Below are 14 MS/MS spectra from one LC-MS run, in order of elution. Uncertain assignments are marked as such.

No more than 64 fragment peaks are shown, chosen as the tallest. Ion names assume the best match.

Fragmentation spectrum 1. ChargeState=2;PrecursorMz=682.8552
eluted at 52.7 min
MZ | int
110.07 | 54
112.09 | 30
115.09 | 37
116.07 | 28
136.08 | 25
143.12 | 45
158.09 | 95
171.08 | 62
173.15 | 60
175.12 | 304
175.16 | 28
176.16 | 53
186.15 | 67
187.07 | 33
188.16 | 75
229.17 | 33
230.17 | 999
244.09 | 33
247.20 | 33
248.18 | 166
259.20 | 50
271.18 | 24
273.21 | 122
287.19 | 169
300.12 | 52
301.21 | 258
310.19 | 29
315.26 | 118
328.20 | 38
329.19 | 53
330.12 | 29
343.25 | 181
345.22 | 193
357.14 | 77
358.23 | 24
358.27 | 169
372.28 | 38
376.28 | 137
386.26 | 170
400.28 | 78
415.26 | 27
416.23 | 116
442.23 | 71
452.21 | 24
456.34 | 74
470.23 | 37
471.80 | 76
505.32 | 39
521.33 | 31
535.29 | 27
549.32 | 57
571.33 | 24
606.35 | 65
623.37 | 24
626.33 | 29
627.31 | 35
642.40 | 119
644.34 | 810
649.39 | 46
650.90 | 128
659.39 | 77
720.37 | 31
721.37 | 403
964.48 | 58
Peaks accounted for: 230.17 tag ion | 644.34 y6 | 721.37 b5 | 175.12 y1 | 345.22 y3 | 386.26 b2 | 287.19 b1 | 358.27 a2 | 158.09 y1-NH3 | 357.14 int. P(+15.99)GEG | 606.35 b4 | 549.32 b3 | 300.12 int. P(+15.99)GE | 259.20 a1 | 328.20 y3-NH3 | 470.23 int. P(+15.99)GEGI | 627.31 y6-NH3 | 244.09 int. GEG | 521.33 a3 | 112.09 R-NH3 immonium | 626.33 y6-H2O | 136.08 Y immonium | 271.18 y2-NH3
Leading candidate: (+229.16)-GVYGDP(+15.99)GEGIR (medium)
Precursor neutral mass: 1363.696 Da

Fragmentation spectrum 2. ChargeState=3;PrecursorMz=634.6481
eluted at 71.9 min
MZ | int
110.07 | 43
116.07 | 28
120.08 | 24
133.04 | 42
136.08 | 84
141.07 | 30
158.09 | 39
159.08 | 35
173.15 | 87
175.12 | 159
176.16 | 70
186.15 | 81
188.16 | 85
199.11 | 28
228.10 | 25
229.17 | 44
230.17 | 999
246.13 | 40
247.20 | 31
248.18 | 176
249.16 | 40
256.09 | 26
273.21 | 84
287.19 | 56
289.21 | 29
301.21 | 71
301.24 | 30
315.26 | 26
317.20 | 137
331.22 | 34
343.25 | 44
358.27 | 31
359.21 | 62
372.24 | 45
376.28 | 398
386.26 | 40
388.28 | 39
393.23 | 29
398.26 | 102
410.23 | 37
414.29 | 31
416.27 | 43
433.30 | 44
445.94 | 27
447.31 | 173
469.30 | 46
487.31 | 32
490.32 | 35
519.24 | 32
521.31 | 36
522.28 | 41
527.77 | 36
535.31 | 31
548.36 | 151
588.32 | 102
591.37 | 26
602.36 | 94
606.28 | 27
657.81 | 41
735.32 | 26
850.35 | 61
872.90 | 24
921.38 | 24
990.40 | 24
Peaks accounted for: 230.17 tag ion | 376.28 y1 | 447.31 y2 | 548.36 y3 | 359.21 b1 | 850.35 b5 | 133.04 C(cam) immonium | 331.22 a1 | 519.24 b2 | 358.27 y1-H2O | 606.28 b3 | 735.32 b4 | 990.40 b7-H2O | 921.38 b6
Leading candidate: (+229.16)-EC(+57.02)SEDASAC(+57.02)LTAK(+229.16) with an M+2 precursor (high)
Monoisotopic mass: 1898.9120 Da | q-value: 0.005 | Precursor neutral mass: 1900.922 Da (M+2 peak)

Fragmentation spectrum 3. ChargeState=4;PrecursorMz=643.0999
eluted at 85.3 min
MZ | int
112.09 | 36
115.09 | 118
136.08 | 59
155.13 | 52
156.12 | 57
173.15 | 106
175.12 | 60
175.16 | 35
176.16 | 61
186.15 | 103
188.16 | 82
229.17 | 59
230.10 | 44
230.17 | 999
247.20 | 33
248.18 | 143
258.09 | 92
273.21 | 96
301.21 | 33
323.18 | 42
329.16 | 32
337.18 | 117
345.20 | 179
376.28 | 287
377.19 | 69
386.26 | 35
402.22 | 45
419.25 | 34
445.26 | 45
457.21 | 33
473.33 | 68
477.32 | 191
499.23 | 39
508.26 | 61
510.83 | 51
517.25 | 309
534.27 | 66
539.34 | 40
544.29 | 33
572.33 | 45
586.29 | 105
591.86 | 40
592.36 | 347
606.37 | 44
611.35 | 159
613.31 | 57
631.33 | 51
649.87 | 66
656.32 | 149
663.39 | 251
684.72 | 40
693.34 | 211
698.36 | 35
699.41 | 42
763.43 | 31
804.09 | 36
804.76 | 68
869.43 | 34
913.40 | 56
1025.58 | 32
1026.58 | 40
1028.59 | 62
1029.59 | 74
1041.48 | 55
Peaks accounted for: 230.17 tag ion | 592.36 y6^2 | 517.25 b3 | 376.28 y1 | 663.39 y4 | 693.34 b10^2 | 477.32 y2 | 345.20 b1 | 656.32 b4-NH3 | 337.18 b4^2 | 586.29 b8^2 | 258.09 int. PC(+57.02) | 377.19 b5-NH3^2 | 649.87 y7^2 | 136.08 Y immonium | 913.40 b6-NH3 | 510.83 y5^2 | 402.22 b2 | 230.10 int. PC(+57.02)-CO | 606.37 y3 | 699.41 y8^2 | 684.72 y13^3 | 499.23 b3-H2O | 112.09 R-NH3 immonium | 457.21 b6-NH3^2 | 329.16 int. GDR | 763.43 y9^2
Leading candidate: (+229.16)-DGDRPC(+57.02)IQVDYK(+229.16)GETK(+229.16) with an M+1 precursor (high)
Monoisotopic mass: 2567.3622 Da | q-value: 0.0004 | Protein's organism: Emiliania huxleyi | Precursor neutral mass: 2568.370 Da (M+1 peak)

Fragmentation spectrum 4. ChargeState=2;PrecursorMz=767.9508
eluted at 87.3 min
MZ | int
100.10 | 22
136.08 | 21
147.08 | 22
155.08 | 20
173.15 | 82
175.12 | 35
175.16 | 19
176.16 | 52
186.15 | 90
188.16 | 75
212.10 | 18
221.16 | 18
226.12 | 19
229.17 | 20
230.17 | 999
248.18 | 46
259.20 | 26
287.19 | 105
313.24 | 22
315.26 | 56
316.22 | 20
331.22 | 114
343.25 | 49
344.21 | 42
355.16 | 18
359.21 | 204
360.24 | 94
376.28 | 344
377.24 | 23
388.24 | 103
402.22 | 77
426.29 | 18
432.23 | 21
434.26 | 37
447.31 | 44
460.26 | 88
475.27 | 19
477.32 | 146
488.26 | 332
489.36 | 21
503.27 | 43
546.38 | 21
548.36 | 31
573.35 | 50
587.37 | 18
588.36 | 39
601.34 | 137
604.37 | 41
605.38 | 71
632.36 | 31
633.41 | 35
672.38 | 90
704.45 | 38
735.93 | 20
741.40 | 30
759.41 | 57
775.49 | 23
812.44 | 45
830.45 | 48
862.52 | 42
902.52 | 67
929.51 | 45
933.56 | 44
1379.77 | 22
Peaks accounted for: 230.17 tag ion | 376.28 y1 | 488.26 b2 | 359.21 b1 | 477.32 y2 | 601.34 b3 | 331.22 a1 | 672.38 b4 | 460.26 a2 | 605.38 y3 | 759.41 b5 | 573.35 a3 | 830.45 b6 | 929.51 b7 | 812.44 b6-H2O | 933.56 y7 | 862.52 y6 | 704.45 y4 | 741.40 b5-H2O | 775.49 y5 | 587.37 y3-H2O
Leading candidate: (+229.16)-EEIASAVQTK(+229.16) with an M+1 precursor (high)
Monoisotopic mass: 1532.8816 Da | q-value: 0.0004 | Protein's organism: Emiliania huxleyi | Precursor neutral mass: 1533.887 Da (M+1 peak)

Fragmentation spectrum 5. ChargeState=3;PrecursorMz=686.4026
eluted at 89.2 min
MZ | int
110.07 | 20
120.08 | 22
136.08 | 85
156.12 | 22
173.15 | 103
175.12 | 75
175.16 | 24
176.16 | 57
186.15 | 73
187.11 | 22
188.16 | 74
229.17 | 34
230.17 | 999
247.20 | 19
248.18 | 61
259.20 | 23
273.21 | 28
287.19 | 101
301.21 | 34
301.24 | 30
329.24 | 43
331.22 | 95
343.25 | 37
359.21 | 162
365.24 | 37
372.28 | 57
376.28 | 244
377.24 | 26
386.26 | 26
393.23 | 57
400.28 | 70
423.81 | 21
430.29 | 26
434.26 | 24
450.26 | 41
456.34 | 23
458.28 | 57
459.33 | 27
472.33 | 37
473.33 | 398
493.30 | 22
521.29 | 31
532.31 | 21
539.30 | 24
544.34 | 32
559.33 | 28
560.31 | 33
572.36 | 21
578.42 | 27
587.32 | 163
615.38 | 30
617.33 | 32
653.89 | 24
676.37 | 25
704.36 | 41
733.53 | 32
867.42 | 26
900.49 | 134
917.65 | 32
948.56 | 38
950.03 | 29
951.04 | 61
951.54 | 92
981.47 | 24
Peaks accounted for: 230.17 tag ion | 376.28 y1 | 287.19 b1 | 136.08 Y immonium | 400.28 b2 | 372.28 a2 | 704.36 b5 | 560.31 b3 | 917.65 y4 | 617.33 b4 | 733.53 y2 | 459.33 y4^2 | 867.42 b6 | 676.37 a5 | 981.47 b7 | 259.20 a1 | 532.31 a3 | 423.81 y3^2
Leading candidate: (+229.16)-GLC(+57.02)GSYNSAAIK(+229.16)K(+229.16) with an M+1 precursor (high)
Monoisotopic mass: 2055.1755 Da | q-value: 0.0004 | Protein's organism: Emiliania huxleyi | Precursor neutral mass: 2056.186 Da (M+1 peak)

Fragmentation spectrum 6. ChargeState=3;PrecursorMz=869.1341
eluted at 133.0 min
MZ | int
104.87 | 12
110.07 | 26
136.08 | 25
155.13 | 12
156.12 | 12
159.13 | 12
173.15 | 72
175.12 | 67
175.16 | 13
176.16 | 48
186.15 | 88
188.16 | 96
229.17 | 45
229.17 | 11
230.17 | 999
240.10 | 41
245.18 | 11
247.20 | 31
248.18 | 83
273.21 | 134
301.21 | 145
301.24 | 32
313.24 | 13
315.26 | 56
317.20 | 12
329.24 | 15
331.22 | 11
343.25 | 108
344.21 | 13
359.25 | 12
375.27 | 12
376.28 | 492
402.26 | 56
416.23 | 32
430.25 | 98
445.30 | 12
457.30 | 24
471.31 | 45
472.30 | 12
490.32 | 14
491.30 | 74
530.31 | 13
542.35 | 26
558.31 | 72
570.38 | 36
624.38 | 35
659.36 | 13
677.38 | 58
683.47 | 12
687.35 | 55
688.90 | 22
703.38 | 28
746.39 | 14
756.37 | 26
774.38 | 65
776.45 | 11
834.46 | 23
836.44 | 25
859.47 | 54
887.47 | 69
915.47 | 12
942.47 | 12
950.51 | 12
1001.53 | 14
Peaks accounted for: 230.17 tag ion | 376.28 y1 | 301.21 b1 | 273.21 a1 | 430.25 b2 | 491.30 y2 | 558.31 b3 | 887.47 b6 | 774.38 b5 | 677.38 y3 | 402.26 a2 | 687.35 b4 | 859.47 y10^2 | 624.38 y6^2 | 756.37 b5-H2O | 688.90 y7^2 | 746.39 a5 | 530.31 a3 | 659.36 a4 | 359.25 y1-NH3 | 942.47 int. PEDEK(+229.16)N | 776.45 y4
Leading candidate: (+229.16)-AEQESLPEDEK(+229.16)NVWDK(+229.16) with an M+1 precursor (high)
Monoisotopic mass: 2603.3687 Da | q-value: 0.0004 | Protein's organism: Emiliania huxleyi | Precursor neutral mass: 2604.380 Da (M+1 peak)

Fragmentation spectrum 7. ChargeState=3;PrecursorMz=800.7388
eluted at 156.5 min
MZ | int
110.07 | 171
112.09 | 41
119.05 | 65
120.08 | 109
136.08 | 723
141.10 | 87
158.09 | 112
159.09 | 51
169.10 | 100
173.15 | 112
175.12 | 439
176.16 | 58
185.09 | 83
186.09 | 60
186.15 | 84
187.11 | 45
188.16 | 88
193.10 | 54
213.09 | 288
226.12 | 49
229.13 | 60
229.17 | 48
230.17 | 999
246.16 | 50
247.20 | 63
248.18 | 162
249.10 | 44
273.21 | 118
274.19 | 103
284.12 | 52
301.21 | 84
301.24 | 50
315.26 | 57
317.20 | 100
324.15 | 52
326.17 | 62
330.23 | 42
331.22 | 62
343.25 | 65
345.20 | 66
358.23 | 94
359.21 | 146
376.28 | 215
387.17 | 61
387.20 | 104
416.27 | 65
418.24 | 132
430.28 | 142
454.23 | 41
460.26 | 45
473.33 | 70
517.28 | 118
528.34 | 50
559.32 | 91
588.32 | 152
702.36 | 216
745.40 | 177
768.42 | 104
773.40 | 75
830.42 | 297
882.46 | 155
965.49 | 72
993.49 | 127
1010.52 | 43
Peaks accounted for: 230.17 tag ion | 136.08 Y immonium | 175.12 y1 | 830.42 b7 | 213.09 int. PD | 702.36 b5 | 745.40 y6 | 110.07 H immonium | 882.46 y7 | 588.32 b4 | 359.21 b1 | 430.28 y4 | 993.49 b8 | 517.28 b3 | 158.09 y1-NH3 | 169.10 int. AP | 559.32 y5 | 141.10 int. AP-CO | 185.09 int. PD-CO | 773.40 b6 | 965.49 a8 | 331.22 a1 | 326.17 int. PDL | 387.17 int. WEA | 186.09 int. AN | 229.13 y2-NH3 | 284.12 int. APD | 324.15 int. HW | 159.09 W immonium | 246.16 y2 | 460.26 b2 | 1010.52 y8 | 454.23 int. PDLQ | 112.09 R-NH3 immonium
Leading candidate: (+229.16)-ETGANAGYAPDLQHWEAIAR with an M+1 precursor (high)
Monoisotopic mass: 2398.1869 Da | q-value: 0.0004 | Precursor neutral mass: 2399.195 Da (M+1 peak)

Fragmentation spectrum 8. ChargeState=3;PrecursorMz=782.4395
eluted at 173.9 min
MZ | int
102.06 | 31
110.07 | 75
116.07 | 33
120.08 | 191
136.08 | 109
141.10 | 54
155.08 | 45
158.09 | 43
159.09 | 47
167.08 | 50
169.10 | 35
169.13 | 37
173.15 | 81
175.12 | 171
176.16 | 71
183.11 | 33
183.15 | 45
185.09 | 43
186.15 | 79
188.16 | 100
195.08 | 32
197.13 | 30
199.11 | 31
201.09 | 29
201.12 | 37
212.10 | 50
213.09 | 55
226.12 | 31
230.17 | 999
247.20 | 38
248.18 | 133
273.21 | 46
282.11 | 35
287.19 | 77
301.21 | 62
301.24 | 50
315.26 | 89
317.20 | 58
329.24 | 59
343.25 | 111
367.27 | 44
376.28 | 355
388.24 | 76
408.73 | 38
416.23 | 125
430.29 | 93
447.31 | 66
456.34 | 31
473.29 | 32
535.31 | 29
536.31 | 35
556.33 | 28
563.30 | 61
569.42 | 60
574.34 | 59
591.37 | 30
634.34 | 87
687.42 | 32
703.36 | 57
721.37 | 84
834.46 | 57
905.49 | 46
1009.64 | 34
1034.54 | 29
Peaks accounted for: 230.17 tag ion | 376.28 y1 | 120.08 F immonium | 416.23 b2 | 634.34 b4 | 721.37 b5 | 287.19 b1 | 388.24 a2 | 563.30 b3 | 834.46 b6 | 703.36 b5-H2O | 905.49 b7 | 367.27 y2^2 | 536.31 a3 iso1 | 1009.64 y4 | 102.06 E immonium | 591.37 y6^2 | 1034.54 b8 | 535.31 a3
Leading candidate: (+229.16)-GEFASLAEETAFEK(+229.16)K(+229.16) with an M+1 precursor (high)
Monoisotopic mass: 2343.2931 Da | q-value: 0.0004 | Precursor neutral mass: 2344.297 Da (M+1 peak)

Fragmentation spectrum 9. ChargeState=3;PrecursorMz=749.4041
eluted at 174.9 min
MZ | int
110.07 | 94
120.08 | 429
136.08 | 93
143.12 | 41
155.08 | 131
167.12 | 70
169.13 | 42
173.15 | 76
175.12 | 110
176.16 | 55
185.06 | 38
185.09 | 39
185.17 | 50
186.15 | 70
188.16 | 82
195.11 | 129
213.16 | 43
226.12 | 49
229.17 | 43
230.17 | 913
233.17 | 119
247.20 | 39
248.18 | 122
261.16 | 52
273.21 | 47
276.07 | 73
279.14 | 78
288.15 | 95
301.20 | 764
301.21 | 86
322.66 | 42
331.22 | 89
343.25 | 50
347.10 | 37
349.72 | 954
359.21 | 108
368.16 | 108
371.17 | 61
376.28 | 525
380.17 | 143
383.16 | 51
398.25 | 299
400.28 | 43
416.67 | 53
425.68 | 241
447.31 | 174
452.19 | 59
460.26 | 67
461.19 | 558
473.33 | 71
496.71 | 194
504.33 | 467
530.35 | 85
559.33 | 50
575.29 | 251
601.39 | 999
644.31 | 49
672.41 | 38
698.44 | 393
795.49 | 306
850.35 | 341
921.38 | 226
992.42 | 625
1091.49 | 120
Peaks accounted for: 601.39 y4 | 349.72 y5^2 | 230.17 tag ion | 301.20 y4^2 | 992.42 b7 | 376.28 y1 | 504.33 y3 | 120.08 F immonium | 698.44 y5 | 850.35 b5 | 795.49 y6 | 398.25 y6^2 | 575.29 b3 | 921.38 b6 | 447.31 y2 | 155.08 int. PG | 195.11 int. PP | 1091.49 b8 | 233.17 int. LF-CO | 359.21 b1 | 331.22 a1 | 276.07 int. DC(+57.02) | 167.12 int. PP-CO | 460.26 b2 | 261.16 int. LF | 185.17 int. VL-CO | 226.12 int. PGA | 213.16 int. VL | 347.10 int. C(+57.02)DA
Leading candidate: (+229.16)-ETDC(+57.02)DAAVLFVPPPGAK(+229.16) with an M+1 precursor (high)
Monoisotopic mass: 2244.1866 Da | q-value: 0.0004 | Precursor neutral mass: 2245.190 Da (M+1 peak)

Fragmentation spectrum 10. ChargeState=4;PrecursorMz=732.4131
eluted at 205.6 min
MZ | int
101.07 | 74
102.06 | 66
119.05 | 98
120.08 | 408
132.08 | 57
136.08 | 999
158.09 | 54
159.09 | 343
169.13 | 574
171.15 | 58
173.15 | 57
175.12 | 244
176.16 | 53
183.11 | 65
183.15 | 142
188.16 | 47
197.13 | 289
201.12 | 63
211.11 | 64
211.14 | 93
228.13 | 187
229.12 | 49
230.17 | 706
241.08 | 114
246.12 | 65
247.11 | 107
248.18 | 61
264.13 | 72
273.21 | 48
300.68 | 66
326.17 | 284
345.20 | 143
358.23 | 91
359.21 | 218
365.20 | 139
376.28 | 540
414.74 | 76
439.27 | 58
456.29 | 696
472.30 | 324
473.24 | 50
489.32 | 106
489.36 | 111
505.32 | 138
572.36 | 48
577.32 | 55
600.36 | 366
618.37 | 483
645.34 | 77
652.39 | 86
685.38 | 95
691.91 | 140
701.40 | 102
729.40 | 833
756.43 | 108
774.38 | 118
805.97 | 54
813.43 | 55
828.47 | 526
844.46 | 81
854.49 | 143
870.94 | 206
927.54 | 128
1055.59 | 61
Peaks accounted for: 136.08 Y immonium | 729.40 b4 | 230.17 tag ion | 169.13 int. PV-CO | 376.28 y1 | 828.47 b5 | 618.37 y6^2 | 120.08 F immonium | 600.36 b3 | 472.30 b2 | 197.13 int. PV | 326.17 int. PVE | 359.21 b1 | 228.13 int. VQ | 854.49 y10^2 | 691.91 y7^2 | 505.32 y2 | 927.54 b6 | 756.43 y8^2 | 701.40 a4 | 652.39 y3 | 101.07 Q immonium | 102.06 E immonium | 211.11 int. EV-H2O | 201.12 int. EV-CO | 1055.59 b7 | 805.97 y9^2 | 473.24 int. PVEF | 229.12 int. EV | 572.36 a3
Leading candidate: (+229.16)-ELQEVVQYPVEFPEK(+229.16)FEK(+229.16) with an M+1 precursor (high)
Monoisotopic mass: 2924.6144 Da | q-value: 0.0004 | Precursor neutral mass: 2925.623 Da (M+1 peak)

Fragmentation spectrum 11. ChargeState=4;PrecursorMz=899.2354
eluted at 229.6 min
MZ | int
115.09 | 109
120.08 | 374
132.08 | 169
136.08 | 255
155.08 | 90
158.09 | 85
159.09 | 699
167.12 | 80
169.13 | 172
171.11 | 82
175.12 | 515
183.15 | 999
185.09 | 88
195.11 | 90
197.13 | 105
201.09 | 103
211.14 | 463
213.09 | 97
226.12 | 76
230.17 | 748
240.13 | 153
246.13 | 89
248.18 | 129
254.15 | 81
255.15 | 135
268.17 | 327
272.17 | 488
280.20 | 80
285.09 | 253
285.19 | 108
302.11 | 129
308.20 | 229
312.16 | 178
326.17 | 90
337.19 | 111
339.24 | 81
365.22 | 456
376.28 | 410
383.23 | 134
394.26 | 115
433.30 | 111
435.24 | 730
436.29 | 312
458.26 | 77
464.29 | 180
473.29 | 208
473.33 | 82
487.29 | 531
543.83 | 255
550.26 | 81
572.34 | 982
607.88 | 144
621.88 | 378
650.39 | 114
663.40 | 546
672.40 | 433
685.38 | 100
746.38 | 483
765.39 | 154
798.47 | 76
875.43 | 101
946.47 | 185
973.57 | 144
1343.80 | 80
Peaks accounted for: 183.15 int. PL-CO | 572.34 b7^2 | 230.17 tag ion | 435.24 y3 | 159.09 W immonium | 663.40 b9-H2O^2 | 487.29 b5^2 | 175.12 y1 | 272.17 y2 | 746.38 y6 | 211.14 int. PL | 365.22 int. PPLG | 672.40 b9^2 | 621.88 b8^2 | 268.17 int. PLG | 543.83 b6^2 | 136.08 Y immonium | 308.20 int. PPL | 946.47 y8 | 464.29 int. PPLGV | 312.16 int. PVD | 169.13 int. PV-CO | 973.57 b5 | 255.15 y2-NH3 | 302.11 int. WD | 394.26 b3^2 | 197.13 int. PV | 201.09 int. AE | 875.43 y7 | 213.09 int. DP | 326.17 int. DPL | 195.11 int. PP | 185.09 int. DP-CO | 158.09 y1-NH3 | 171.11 int. IG | 550.26 y4 | 1343.80 b9 | 167.12 int. PP-CO
Leading candidate: (+229.16)-K(+229.16)AEGEIGVTPPLGVWDPLGC(+57.02)LAEPVDYPR (fairly high)
Monoisotopic mass: 3592.9005 Da | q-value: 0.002 | Precursor neutral mass: 3592.912 Da | Cleavage: one end was not made by the enzyme

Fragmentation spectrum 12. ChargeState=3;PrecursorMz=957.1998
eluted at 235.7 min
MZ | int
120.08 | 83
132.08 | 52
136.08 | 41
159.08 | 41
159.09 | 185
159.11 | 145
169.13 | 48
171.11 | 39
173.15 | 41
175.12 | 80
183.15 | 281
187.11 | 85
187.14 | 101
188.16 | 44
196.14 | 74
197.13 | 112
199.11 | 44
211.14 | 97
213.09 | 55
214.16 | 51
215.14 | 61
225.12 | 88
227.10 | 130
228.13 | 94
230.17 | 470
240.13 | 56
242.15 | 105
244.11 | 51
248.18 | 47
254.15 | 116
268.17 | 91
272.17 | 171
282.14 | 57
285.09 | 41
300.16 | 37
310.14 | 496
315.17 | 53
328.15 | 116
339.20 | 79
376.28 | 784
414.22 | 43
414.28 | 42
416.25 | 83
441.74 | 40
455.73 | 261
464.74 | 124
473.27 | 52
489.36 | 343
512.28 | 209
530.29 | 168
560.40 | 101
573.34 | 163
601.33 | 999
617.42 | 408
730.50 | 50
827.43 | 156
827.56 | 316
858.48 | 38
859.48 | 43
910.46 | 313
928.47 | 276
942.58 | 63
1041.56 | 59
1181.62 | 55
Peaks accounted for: 601.33 b4 | 376.28 y1 | 310.14 int. PET-H2O | 230.17 tag ion | 617.42 y4 | 489.36 y2 | 827.56 y6 | 910.46 b7-H2O | 183.15 int. PL-CO | 928.47 b7 | 512.28 b3-H2O | 159.09 W immonium | 530.29 b3 | 573.34 a4 | 827.43 b6 | 159.11 int. SV-CO | 227.10 int. PE | 328.15 int. PET | 197.13 int. TL-H2O | 242.15 int. QL | 560.40 y3 | 187.14 int. TL-CO | 211.14 int. PL | 228.13 int. VQ | 268.17 int. PLG | 187.11 int. SV | 416.25 b1 | 339.20 int. PLGA | 942.58 y7 | 215.14 int. TL | 1041.56 b8 | 1181.62 b10-H2O | 213.09 int. DP | 315.17 int. SVQ | 473.27 b2 | 244.11 int. GW | 214.16 int. QL-CO | 730.50 y5 | 199.11 int. PE-CO | 414.28 y6^2 | 159.08 int. AS | 171.11 int. LG
Leading candidate: (+229.16)-WGGAPETLASVQLGSGWDPLGALK(+229.16) with an M+1 precursor (high)
Monoisotopic mass: 2867.5587 Da | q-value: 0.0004 | Protein's organism: Emiliania huxleyi | Precursor neutral mass: 2868.578 Da (M+1 peak)

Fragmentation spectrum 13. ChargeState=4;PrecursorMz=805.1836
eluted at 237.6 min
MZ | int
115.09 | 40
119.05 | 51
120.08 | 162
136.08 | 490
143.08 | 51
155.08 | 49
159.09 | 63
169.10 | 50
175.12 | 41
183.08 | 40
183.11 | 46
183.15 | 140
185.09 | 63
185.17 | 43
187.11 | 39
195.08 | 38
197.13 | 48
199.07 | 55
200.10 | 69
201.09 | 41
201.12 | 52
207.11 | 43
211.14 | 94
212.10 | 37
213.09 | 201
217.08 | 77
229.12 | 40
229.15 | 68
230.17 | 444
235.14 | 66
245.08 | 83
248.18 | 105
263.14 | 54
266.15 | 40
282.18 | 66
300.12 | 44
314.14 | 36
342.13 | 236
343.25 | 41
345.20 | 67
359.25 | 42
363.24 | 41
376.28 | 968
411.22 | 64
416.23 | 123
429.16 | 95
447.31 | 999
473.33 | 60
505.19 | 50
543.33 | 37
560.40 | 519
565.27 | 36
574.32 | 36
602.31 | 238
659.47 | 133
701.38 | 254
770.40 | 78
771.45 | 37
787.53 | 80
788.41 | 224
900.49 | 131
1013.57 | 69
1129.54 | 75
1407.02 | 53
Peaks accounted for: 447.31 y2 | 376.28 y1 | 560.40 y3 | 136.08 Y immonium | 230.17 tag ion | 701.38 b4 | 602.31 b3 | 342.13 int. PDE | 788.41 b5 | 213.09 int. PD | 183.15 int. PL-CO | 659.47 y4 | 416.23 b2 | 429.16 int. SPDE | 211.14 int. PL | 245.08 int. DE | 787.53 y6 | 770.40 b5-H2O | 217.08 int. ES | 1129.54 b8 | 200.10 int. AQ | 345.20 b1 | 282.18 int. PLA | 411.22 int. PLAE | 185.09 int. SP | 159.09 W immonium | 199.07 int. ES-H2O | 201.12 int. SL | 143.08 int. AA | 505.19 int. PDEY | 169.10 int. VS-H2O | 183.11 int. SL-H2O | 300.12 int. SPD | 359.25 y1-NH3 | 201.09 int. AE | 115.09 int. AA-CO | 183.08 int. AE-H2O | 187.11 int. VS | 212.10 int. NP | 574.32 a3
Leading candidate: (+229.16)-DAWVSPDEYAAAQANPLAESLGAVLAK(+229.16) with an M+2 precursor (fairly high)
Monoisotopic mass: 3214.6916 Da | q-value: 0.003 | Precursor neutral mass: 3216.705 Da (M+2 peak)

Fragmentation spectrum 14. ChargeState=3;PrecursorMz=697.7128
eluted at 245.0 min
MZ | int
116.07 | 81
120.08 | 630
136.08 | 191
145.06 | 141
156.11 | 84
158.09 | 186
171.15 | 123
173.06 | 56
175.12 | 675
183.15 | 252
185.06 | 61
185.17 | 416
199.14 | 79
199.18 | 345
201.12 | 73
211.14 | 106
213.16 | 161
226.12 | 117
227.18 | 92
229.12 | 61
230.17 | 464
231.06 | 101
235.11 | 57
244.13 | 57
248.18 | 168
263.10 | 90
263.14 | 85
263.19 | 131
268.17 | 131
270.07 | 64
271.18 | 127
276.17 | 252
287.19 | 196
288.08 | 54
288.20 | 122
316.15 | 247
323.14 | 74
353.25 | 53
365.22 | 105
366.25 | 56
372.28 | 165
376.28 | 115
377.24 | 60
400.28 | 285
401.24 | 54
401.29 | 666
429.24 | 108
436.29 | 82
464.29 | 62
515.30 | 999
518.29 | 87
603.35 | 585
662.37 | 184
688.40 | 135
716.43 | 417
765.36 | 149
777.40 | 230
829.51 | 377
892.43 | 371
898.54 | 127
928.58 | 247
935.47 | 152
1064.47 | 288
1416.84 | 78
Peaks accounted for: 515.30 b3 | 175.12 y1 | 401.29 y3 | 120.08 F immonium | 603.35 y5 | 230.17 tag ion | 716.43 y6 | 185.17 int. VL-CO | 829.51 y7 | 892.43 b6 | 199.18 int. LI-CO | 1064.47 b8 | 400.28 b2 | 928.58 y8 | 316.15 int. ISD | 777.40 b5 | 287.19 b1 | 158.09 y1-NH3 | 662.37 b4 | 372.28 a2 | 213.16 int. VL | 145.06 int. N(+0.98)G-CO | 271.18 y2-NH3 | 171.15 int. VV-CO | 288.20 y2 | 429.24 int. LISD | 231.06 int. DD | 227.18 int. LI | 263.10 int. DF | 199.14 int. VV | 201.12 int. IS | 229.12 int. ID | 235.11 int. DF-CO | 173.06 int. N(+0.98)G | 288.08 int. DN(+0.98)G
Leading candidate: (+229.16)-GIDFDDN(+0.98)GVVLISDLLR (fairly high)
Monoisotopic mass: 2090.1098 Da | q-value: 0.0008 | Precursor neutral mass: 2090.117 Da

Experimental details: The sample originates from Emiliania huxleyi. Proteins were proteolysed with trypsin. Fragmentation was carried out by HCD, with Q Exactive HF as the instrument.